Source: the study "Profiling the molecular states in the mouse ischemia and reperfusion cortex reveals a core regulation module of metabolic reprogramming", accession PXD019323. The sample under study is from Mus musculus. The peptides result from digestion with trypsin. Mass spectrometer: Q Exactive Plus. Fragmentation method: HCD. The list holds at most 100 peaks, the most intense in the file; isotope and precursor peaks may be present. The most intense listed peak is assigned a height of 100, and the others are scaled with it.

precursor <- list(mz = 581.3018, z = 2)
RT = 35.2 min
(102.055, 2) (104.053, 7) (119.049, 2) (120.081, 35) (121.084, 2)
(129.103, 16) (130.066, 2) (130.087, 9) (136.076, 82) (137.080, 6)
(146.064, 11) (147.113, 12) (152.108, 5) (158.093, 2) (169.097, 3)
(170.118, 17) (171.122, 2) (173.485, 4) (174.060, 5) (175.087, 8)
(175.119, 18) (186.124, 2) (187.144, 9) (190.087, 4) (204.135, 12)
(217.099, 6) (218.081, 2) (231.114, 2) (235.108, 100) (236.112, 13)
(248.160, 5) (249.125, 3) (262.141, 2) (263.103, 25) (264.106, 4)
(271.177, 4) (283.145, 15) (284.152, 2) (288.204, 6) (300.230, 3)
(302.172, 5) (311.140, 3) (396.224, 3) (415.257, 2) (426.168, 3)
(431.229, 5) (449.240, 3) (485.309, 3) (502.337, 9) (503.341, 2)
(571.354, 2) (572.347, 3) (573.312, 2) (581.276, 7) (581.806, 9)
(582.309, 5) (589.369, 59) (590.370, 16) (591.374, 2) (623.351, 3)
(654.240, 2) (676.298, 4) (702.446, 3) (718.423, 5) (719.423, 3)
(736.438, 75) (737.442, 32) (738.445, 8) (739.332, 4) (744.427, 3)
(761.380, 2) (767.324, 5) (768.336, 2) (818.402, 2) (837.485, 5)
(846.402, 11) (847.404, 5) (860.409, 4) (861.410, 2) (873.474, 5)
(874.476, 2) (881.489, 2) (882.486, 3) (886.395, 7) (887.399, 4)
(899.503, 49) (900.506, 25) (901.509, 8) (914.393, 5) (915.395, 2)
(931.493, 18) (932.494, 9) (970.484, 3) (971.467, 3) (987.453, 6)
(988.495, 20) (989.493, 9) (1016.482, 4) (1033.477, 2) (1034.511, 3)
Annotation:
120.08: Imm-F
121.08: Imm-F isotope
136.08: Imm-Y
137.08: Imm-Y isotope
158.09: y1-NH3+
175.12: y1+
235.11: a2+
236.11: a2+ isotope
263.10: b2+
264.11: b2+ isotope
271.18: y2-NH3+
283.15: int FY-CO
288.20: y2+
302.17: int SK[hydroxyisobutyryl]
311.14: int FY
415.26: int SK[hydroxyisobutyryl]L
426.17: b3+
431.23: int FSK[hydroxyisobutyryl]-H2O
449.24: int FSK[hydroxyisobutyryl]
485.31: y3-NH3+
502.34: y3+
503.34: y3+ isotope
571.35: y4-H2O+
572.35: y4-NH3+
589.37: y4+
590.37: y4+ isotope
591.37: y4+ 2nd isotope
718.42: y5-H2O+
719.42: y5-H2O+ isotope
736.44: y5+
737.44: y5+ isotope
738.45: y5+ 2nd isotope
881.49: y6-H2O+
899.50: y6+
900.51: y6+ isotope
901.51: y6+ 2nd isotope
Peptide: DFYFSK[hydroxyisobutyryl]LR
Confidence: 90%
Modifications: hydroxyisobutyrylation on K6; Precursor mass error: +2.1 ppm; Bonds covered: 6 of 7; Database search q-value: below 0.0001; Organism: Mus musculus; Measured neutral mass: 1160.589 Da